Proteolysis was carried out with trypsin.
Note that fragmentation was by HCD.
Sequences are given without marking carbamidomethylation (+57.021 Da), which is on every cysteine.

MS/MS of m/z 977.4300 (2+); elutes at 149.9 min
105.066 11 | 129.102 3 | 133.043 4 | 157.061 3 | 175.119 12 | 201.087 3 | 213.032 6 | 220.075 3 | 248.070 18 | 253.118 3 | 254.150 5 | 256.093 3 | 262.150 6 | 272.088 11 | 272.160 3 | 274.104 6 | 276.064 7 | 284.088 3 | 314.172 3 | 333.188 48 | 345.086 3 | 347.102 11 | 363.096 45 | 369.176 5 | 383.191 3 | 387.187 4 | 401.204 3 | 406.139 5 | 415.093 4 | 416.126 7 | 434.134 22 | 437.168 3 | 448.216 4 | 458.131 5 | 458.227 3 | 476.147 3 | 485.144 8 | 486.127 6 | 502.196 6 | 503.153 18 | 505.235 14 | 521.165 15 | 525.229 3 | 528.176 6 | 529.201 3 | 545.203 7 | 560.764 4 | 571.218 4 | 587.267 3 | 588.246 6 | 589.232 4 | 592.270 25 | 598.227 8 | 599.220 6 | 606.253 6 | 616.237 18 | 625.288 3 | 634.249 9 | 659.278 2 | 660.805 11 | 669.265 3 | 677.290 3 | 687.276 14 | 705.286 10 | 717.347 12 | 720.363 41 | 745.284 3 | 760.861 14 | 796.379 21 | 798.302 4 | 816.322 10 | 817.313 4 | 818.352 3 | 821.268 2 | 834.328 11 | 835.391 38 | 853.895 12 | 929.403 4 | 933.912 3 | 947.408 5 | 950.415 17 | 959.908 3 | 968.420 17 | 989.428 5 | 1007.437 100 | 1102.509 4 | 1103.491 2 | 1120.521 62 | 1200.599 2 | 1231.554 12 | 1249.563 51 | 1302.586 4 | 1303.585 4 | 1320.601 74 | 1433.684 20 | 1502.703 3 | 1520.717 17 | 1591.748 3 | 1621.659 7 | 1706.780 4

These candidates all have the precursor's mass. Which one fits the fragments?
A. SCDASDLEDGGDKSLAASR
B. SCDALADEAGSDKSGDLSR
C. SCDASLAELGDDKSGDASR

Candidate C, SCDASLAELGDDKSGDASR.

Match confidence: confident, 99%
Matched peaks: y10 (1007.44), y13 (1320.60), y11 (1120.52), y12 (1249.56), y3 (333.19), b3 (363.10), y7 (720.36), y8 (835.39), y6 (592.27), b4 (434.13), y16++ (796.38), y14 (1433.68), b5-H2O (503.15), b2 (248.07), b6-H2O (616.24), parent-H2O++ (968.42), y15 (1520.72), y9 (950.42), b5 (521.17), b7-H2O (687.28), y15++ (760.86), y5 (505.24), y12-H2O (1231.55), y14++ (717.35), y17++ (853.90), y1 (175.12), b8 (834.33), y13++ (660.81), int. CDA (347.10), b7 (705.29), b8-H2O (816.32), b6 (634.25), b4-H2O (416.13), b16 (1621.66), int. CD (276.06), a6 (606.25), y2 (262.15), int. DAS (274.10), y10-H2O (989.43), a4 (406.14), b9 (947.41), int. ASL-H2O (254.15), y13-NH3 (1303.59), y17 (1706.78), y4 (448.22), y11-H2O (1102.51), y11++ (560.76), imm(C(cam)) (133.04), b9-H2O (929.40), y13-H2O (1302.59), int. DASL (387.19), y16 (1591.75), int. DAS-H2O (256.09), a7 (677.29), y18++ (933.91), a2 (220.08), int. ASL (272.16), y12++ (625.29), b3-H2O (345.09), int. LAE (314.17), int. AE (201.09), y15-H2O (1502.70), int. SLAE (401.20), y11-NH3 (1103.49)